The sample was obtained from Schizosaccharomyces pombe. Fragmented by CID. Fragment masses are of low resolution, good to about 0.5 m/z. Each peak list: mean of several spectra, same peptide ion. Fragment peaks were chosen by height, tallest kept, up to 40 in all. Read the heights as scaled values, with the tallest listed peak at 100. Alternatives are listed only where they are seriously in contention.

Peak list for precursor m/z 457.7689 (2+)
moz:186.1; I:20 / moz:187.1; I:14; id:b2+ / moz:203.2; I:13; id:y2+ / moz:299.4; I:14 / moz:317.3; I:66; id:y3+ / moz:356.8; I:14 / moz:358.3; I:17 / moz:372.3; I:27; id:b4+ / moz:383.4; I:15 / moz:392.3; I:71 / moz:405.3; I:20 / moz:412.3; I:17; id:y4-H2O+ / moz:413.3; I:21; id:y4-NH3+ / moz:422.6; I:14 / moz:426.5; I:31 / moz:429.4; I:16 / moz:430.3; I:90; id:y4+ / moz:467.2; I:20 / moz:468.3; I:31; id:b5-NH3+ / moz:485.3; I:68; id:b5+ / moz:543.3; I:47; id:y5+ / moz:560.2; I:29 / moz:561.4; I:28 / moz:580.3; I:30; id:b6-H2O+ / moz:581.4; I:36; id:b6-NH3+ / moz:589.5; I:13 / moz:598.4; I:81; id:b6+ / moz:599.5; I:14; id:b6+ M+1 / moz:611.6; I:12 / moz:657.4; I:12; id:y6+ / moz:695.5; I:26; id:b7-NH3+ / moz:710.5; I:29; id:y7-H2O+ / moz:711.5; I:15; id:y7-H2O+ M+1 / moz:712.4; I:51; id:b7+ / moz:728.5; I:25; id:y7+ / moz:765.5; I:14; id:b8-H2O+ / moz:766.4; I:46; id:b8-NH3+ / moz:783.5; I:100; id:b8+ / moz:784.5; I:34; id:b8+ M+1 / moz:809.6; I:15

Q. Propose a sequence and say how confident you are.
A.
1. SVANLLNAI, probability 0.99

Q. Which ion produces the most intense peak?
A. m/z 783.5 is b8+: the first 8 residues (SVANLLNA), charge 1+.

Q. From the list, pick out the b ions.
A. b2, b4, b5, b6, b7 and b8.

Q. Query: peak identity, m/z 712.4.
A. That's b7+ at m/z 712.4, in other words the first 7 residues (SVANLLN), charge 1+.

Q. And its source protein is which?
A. Vacuolar protein sorting-associated protein 17 (vps17, Q9URW7), residues 541 to 549.